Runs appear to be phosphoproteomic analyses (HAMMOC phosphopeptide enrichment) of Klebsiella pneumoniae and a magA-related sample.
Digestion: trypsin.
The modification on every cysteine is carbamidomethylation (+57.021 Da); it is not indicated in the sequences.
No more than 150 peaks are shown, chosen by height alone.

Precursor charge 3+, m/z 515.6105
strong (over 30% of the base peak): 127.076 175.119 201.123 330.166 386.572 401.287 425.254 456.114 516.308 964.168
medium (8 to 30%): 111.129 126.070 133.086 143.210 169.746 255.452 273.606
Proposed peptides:
#1 ISELSEEQIDILR	high
Mods: none | Intensity explained: 27% | Bond coverage: 4 of 12 | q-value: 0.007 | Order not fixed by the main ion series: I1-S2, L4-D10
Assignments: y1+ +R 175.12, y3+ +IL 401.29, b2+ +IS 201.12, b3+ +E 330.17